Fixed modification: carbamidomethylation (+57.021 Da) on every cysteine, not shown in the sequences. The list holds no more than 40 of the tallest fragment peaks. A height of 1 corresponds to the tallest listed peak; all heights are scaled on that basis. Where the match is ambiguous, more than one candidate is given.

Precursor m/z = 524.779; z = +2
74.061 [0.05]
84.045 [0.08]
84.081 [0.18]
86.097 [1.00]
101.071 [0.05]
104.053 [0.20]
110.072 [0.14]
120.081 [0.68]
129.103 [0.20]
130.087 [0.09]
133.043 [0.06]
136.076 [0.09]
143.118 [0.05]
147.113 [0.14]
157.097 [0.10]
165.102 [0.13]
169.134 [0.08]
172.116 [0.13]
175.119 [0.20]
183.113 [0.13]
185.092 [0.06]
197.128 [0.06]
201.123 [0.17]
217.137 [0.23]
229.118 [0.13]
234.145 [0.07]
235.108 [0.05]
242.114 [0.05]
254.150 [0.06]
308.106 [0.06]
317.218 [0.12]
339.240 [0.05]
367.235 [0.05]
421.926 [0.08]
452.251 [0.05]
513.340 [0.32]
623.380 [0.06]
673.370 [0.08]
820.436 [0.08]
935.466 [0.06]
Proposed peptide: LDFCPVGLK
Chance of being right: 0.99
PTMs: only the fixed ones | Calculated mass: 1047.5423 Da | Share of listed intensity explained: 66% | Backbone bonds with an ion: 6 of 8 | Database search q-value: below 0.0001 | Protein's organism: Echinococcus multilocularis | Observed mass: 1047.543 Da | Order not fixed by the main ion series: P5-V6, G7-L8
Interpreted peaks:
74.061 [0.05] none
84.045 [0.08] none
84.081 [0.18] Imm-K-NH3
86.097 [1.00] Imm-L/I
101.071 [0.05] none
104.053 [0.20] none
110.072 [0.14] none
120.081 [0.68] Imm-F
129.103 [0.20] y_1-H2O
130.087 [0.09] y_1-NH3
133.043 [0.06] Imm-C(cam)
136.076 [0.09] none
143.118 [0.05] none
147.113 [0.14] y_1
157.097 [0.10] VG internal
165.102 [0.13] none
169.134 [0.08] PV-CO internal
172.116 [0.13] none
175.119 [0.20] none
183.113 [0.13] none
185.092 [0.06] none
197.128 [0.06] PV internal
201.123 [0.17] a_2
217.137 [0.23] none
229.118 [0.13] b_2
234.145 [0.07] none
235.108 [0.05] none
242.114 [0.05] none
254.150 [0.06] PVG internal
308.106 [0.06] FC internal
317.218 [0.12] y_3
339.240 [0.05] none
367.235 [0.05] PVGL internal
421.926 [0.08] none
452.251 [0.05] none
513.340 [0.32] y_5
623.380 [0.06] none
673.370 [0.08] y_6
820.436 [0.08] y_7
935.466 [0.06] y_8

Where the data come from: organism=Echinococcus multilocularis. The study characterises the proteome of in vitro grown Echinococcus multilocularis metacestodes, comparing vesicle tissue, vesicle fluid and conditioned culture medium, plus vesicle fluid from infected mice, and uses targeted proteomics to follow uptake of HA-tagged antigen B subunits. Recorded for this sample: material: metacestode vesicle tissue; method: nanoLC C18, Q Exactive, data-dependent label-free. Proteolysis: trypsin. Ion dissociation was performed by HCD.